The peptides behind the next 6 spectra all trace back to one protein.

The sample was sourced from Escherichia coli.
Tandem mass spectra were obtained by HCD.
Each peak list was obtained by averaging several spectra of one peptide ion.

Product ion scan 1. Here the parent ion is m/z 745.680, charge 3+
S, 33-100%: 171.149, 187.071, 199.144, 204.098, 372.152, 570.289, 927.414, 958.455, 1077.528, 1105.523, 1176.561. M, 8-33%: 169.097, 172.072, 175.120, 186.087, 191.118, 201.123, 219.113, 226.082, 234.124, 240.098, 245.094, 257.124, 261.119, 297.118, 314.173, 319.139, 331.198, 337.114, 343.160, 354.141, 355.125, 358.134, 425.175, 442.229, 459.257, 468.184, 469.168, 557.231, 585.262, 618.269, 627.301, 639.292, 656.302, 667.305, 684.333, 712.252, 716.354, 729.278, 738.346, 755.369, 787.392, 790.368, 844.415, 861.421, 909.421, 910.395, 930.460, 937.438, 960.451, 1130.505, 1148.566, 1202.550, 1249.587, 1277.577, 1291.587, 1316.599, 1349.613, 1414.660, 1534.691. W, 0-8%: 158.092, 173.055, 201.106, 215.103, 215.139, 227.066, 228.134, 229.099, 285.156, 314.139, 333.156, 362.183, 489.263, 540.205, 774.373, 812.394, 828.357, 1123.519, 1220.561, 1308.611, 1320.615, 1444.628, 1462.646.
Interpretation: VVDQQNAGDPAYRPMAGNFAN (0.99)
Annotated peaks: 171.149 (a2), 186.087 (y2-18), 187.071 (y2-17), 199.144 (b2), 204.098 (y2), 314.173 (b3), 319.139 (int GNF), 333.156 (y3-18), 343.160 (int VDQ), 358.134 (int NAGD), 372.152 (int DQQ), 442.229 (b4), 570.289 (b5), 618.269 (int PMAGNF), 667.305 (b6-17), 684.333 (b6), 716.354 (int PAYRPM), 738.346 (b7-17), 755.369 (b7), 812.394 (b8), 909.421 (b9-18), 910.395 (b9-17), 927.414 (b9), 960.451 (y9-17), 1291.587 (y12-17), 1308.611 (y12), 1414.660 (b13), 1462.646 (y14-18), 1534.691 (y15-17)

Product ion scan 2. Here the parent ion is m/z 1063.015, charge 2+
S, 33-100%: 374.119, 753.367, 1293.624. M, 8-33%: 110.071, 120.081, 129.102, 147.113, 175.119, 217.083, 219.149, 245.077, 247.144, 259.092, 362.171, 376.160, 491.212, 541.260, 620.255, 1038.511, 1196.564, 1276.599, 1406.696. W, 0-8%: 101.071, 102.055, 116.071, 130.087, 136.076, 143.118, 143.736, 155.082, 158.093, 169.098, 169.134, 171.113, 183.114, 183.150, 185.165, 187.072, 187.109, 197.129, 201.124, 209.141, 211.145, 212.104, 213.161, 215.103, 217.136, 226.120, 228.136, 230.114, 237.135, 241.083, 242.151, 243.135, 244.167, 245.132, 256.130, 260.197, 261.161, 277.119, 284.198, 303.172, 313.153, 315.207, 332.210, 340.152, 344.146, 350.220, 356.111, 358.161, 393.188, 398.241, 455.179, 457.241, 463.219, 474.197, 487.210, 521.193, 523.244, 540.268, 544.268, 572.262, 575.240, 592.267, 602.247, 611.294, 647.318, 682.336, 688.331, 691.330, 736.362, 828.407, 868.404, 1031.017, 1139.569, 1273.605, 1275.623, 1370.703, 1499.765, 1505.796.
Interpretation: FVDEEVLPGTGLDAAAFW[Dioxidation]R (0.99)
Annotated peaks: 102.055 (imm(E)), 120.081 (imm(F)), 143.118 (int GL-28), 155.082 (int PG), 158.093 (y1-17), 171.113 (int GL), 175.119 (y1), 183.150 (int LP-28), 185.165 (int VL-28), 187.072 (int DA), 187.109 (int VD-28), 211.145 (int LP), 213.161 (int VL), 215.103 (int VD), 217.083 (int DE-28), 219.149 (a2), 241.083 (int EE-18), 245.077 (int DE), 247.144 (b2), 256.130 (int PGT), 259.092 (int EE), 313.153 (int PGTG), 340.152 (int EEV-18), 344.146 (int VDE), 356.111 (int DEE-18), 358.161 (int EEV), 362.171 (b3), 374.119 (int DEE), 376.160 (y2-17), 393.188 (y2), 463.219 (a4), 491.212 (b4), 523.244 (y3-17), 540.268 (y3), 541.260 (int PGTGLD), 592.267 (a5), 602.247 (b5-18), 611.294 (y4), 620.255 (b5), 647.318 (y12^2), 682.336 (y5), 736.362 (y6-17), 753.367 (y6), 868.404 (y7), 1038.511 (y9), 1139.569 (y10), 1196.564 (y11), 1275.623 (y12-18), 1276.599 (y12-17), 1293.624 (y12), 1406.696 (y13), 1505.796 (y14)

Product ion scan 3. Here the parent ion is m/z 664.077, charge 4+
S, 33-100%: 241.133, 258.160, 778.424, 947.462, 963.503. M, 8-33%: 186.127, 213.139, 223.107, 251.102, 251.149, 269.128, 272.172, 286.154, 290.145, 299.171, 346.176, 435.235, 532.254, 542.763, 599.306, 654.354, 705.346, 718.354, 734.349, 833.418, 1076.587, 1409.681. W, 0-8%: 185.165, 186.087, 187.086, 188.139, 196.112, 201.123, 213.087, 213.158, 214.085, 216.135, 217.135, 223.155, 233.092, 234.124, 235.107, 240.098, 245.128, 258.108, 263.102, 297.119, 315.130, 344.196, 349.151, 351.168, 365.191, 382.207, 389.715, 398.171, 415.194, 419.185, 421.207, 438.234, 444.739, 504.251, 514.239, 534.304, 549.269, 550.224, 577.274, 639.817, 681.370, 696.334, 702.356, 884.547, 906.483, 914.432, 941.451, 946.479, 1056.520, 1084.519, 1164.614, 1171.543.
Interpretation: WVEQGIGC[Carbamidomethyl]SKVPDIHNVALMEDR (0.99)
Annotated peaks: 258.160 (a2), 286.154 (b2), 290.145 (y2), 297.119 (int EQG-18), 299.171 (int QGI), 315.130 (int EQG), 365.191 (int IHN), 415.194 (b3), 419.185 (y3), 542.763 (y9^2), 550.224 (y4), 577.274 (int PDIHN), 599.306 (y10^2), 696.334 (b6-17), 705.346 (y12^2), 734.349 (y6), 833.418 (y7), 947.462 (y8), 1084.519 (y9), 1409.681 (y12)

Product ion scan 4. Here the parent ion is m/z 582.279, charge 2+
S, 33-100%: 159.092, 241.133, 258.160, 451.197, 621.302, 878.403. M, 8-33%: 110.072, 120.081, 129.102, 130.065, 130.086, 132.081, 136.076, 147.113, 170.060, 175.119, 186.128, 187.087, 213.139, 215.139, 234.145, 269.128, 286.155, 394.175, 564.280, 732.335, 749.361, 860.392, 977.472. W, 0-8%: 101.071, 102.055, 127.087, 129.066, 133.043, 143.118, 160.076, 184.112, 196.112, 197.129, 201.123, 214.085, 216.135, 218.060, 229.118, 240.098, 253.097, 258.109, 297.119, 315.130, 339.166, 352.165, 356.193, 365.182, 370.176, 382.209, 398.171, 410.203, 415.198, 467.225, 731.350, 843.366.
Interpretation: WVEQGIGC[Carbamidomethyl]SK (0.99)
Annotated peaks: 101.071 (imm(Q)), 102.055 (imm(E)), 129.102 (y1-18), 130.086 (y1-17), 133.043 (imm(C(cam))), 147.113 (y1), 159.092 (imm(W)), 201.123 (int VE-28), 216.135 (y2-18), 218.060 (int GC[Carbamidomethyl]), 229.118 (int VE), 234.145 (y2), 240.098 (int EQ-18), 258.109 (int EQ), 258.160 (a2), 286.155 (b2), 297.119 (int EQG-18), 315.130 (int EQG), 356.193 (int QGIG), 394.175 (y3), 415.198 (b3), 451.197 (y4), 564.280 (y5), 621.302 (y6), 731.350 (y7-18), 732.335 (y7-17), 749.361 (y7), 860.392 (y8-18), 878.403 (y8), 977.472 (y9)

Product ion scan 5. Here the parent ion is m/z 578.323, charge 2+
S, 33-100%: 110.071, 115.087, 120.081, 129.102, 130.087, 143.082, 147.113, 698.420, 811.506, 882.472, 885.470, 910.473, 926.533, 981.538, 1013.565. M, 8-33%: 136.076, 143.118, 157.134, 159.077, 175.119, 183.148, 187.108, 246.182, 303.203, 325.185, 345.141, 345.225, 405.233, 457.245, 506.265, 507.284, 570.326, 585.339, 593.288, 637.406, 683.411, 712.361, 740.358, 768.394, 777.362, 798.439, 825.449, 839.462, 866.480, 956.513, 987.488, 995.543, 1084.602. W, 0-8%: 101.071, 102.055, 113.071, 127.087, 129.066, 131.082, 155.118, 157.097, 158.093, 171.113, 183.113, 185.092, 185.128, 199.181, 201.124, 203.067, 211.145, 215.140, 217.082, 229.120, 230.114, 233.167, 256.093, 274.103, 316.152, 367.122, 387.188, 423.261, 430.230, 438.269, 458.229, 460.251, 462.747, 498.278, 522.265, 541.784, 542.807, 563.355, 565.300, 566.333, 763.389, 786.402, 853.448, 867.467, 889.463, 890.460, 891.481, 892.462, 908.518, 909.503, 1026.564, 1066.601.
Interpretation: AASDLIFLGVK, carrying a sodium ion in place of a proton (+21.982 Da) at an undetermined site (0.99)
Annotated peaks: 115.087 (a2), 120.081 (imm(F)), 129.102 (y1-18), 130.087 (y1-17), 131.082 (int AS-28), 143.082 (b2), 143.118 (int LG-28), 147.113 (y1), 157.097 (int GV), 159.077 (int AS), 171.113 (int LG), 230.114 (b3), 246.182 (y2), 303.203 (y3), 367.122 (b4), 498.278 (y9-18^2), 507.284 (y9^2), 542.807 (y10^2), 563.355 (y5), 565.300 (a6), 593.288 (b6), 712.361 (a7), 740.358 (b7), 825.449 (a8), 853.448 (b8), 882.472 (a9), 892.462 (b9-18), 908.518 (y8-18), 909.503 (y8-17), 910.473 (b9), 926.533 (y8), 1013.565 (y9), 1066.601 (y10-18), 1084.602 (y10)

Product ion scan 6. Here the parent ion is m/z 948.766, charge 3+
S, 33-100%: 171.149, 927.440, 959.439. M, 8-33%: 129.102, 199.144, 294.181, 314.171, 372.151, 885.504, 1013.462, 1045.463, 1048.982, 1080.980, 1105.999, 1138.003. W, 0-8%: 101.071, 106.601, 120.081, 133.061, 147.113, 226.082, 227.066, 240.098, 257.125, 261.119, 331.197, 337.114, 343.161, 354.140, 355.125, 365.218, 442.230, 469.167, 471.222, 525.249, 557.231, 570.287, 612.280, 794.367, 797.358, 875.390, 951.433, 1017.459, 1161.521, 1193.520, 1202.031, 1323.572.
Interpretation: VVDQQNAGDPAYRPM[Oxidation]AGNFANSC[Carbamidomethyl]AFK (0.99)
Annotated peaks: 101.071 (imm(Q)), 120.081 (imm(F)), 129.102 (y1-18), 147.113 (y1), 171.149 (a2), 199.144 (b2), 257.125 (int QQ), 294.181 (y2), 314.171 (b3), 343.161 (int VDQ), 365.218 (y3), 372.151 (int DQQ), 442.230 (b4), 471.222 (int VDQQ), 525.249 (y4), 570.287 (b5), 612.280 (y5), 797.358 (y7), 875.390 (y15^2), 927.440 (y17-64^2), 959.439 (y17^2), 1013.462 (y19-64^2), 1045.463 (y19^2), 1048.982 (y20-64^2), 1080.980 (y20^2), 1105.999 (y21-64^2), 1138.003 (y21^2), 1193.520 (y22-17^2), 1202.031 (y22^2), 1323.572 (y24^2)

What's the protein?
Malate synthase G (glcB, P37330).

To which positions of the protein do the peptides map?
FVDEEVLPGTGLDAAAFWR (19-37), WVEQGIGCSK (610-619), WVEQGIGCSKVPDIHNVALMEDR (610-632), VVDQQNAGDPAYRPMAGNFAN (666-686), VVDQQNAGDPAYRPMAGNFANSCAFK (666-691), AASDLIFLGVK (692-702).

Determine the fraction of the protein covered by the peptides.
11% (79 of 723 residues).